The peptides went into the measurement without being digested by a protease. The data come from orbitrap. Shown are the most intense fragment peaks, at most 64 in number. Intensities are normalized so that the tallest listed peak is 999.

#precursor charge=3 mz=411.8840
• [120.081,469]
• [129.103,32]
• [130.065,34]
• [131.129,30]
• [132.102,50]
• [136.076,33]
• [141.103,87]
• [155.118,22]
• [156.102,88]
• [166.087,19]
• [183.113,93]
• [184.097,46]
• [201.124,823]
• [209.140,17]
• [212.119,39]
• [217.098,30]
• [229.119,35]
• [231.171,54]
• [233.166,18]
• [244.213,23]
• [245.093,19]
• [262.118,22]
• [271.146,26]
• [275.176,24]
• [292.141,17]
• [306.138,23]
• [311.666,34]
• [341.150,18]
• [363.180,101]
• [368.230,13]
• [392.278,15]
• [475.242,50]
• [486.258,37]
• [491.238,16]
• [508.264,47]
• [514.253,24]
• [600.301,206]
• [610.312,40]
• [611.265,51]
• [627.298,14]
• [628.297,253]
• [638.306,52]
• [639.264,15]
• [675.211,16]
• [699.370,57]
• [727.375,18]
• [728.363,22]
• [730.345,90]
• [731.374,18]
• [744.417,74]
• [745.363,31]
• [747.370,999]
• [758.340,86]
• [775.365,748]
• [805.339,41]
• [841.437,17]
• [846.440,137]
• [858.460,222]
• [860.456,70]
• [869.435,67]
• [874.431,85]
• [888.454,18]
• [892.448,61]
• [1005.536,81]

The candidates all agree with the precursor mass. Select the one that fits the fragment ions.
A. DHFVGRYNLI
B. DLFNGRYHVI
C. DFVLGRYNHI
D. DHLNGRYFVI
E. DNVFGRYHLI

Pick B, DLFNGRYHVI.

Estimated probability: 99%
Peak identities:
m/z 120.081: immonium F
m/z 132.102: y1
m/z 136.076: immonium Y
m/z 201.124: a2
m/z 229.119: b2
m/z 231.171: y2
m/z 368.230: y3
m/z 475.242: int. FNGR
m/z 491.238: int. NGRY
m/z 514.253: int. GRYH
m/z 744.417: y6
m/z 841.437: y7-NH3
m/z 858.460: y7
m/z 1005.536: y8